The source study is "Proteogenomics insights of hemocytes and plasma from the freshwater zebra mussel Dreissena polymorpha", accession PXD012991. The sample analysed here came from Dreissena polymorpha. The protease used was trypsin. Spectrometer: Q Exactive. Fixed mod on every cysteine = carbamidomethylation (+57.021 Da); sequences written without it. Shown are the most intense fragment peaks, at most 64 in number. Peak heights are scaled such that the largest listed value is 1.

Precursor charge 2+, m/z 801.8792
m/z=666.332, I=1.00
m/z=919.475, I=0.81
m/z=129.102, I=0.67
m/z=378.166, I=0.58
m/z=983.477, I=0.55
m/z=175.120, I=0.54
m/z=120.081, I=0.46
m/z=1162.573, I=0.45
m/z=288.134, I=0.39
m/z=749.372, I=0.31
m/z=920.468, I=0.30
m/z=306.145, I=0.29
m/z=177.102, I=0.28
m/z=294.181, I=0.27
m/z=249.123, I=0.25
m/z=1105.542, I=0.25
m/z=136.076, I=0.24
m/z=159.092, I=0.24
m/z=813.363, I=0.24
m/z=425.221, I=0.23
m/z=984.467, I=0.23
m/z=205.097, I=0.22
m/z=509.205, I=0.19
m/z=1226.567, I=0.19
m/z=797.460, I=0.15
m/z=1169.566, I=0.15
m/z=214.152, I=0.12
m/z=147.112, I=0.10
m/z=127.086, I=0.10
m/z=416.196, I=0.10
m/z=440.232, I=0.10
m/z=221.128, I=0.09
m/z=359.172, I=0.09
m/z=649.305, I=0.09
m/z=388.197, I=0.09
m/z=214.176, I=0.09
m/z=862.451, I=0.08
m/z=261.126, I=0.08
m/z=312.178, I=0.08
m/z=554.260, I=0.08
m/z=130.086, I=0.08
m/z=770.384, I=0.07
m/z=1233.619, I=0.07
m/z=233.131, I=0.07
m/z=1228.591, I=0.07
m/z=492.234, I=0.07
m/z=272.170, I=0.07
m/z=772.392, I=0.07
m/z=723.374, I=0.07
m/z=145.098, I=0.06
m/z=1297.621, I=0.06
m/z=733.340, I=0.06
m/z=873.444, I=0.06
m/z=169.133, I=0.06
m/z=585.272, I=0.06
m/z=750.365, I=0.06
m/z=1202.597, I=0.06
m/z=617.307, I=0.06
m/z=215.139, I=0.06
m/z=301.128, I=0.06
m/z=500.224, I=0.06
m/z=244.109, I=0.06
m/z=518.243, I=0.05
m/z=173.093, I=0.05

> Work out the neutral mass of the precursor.
It comes to 1601.744 Da, via (m/z − 1.00728) × 2.

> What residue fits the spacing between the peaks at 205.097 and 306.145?
The residue matching the gap of 101.048 is threonine (T), residue mass 101.048.

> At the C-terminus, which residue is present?
R, arginine.

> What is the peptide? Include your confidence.
  GFTAGWGLM[Oxidation]PEQHR	99%

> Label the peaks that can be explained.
{"175.12": "y1", "312.18": "y2", "440.23": "y3", "666.33": "y5", "813.36": "y6", "983.48": "y8", "492.23": "y8++", "1169.57": "y9", "585.27": "y9++", "1226.57": "y10", "1297.62": "y11", "649.31": "y11++", "205.10": "b2", "306.15": "b3", "749.37": "y6-CH4SO", "862.45": "y7-CH4SO", "919.48": "y8-CH4SO", "1162.57": "y10-CH4SO", "1233.62": "y11-CH4SO", "617.31": "y11-CH4SO++", "288.13": "b3-H2O", "359.17": "b4-H2O", "416.20": "b5-H2O", "772.39": "b8-H2O", "177.10": "a2", "145.10": "int(TA-CO)", "173.09": "int(TA)", "221.13": "int(FT-CO)", "233.13": "int(LM[Oxidation]-CO)", "244.11": "int(GW)", "249.12": "int(FT)", "261.13": "int(LM[Oxidation])", "301.13": "int(GWG)", "120.08": "Imm-F", "159.09": "Imm-W"}

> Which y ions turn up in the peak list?
y1, y2, y3, y5, y6, y8, y9, y10 and y11.

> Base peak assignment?
The peak at m/z 666.332 is y5: the last 5 residues (PEQHR), charge 1+.

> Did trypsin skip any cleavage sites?
No.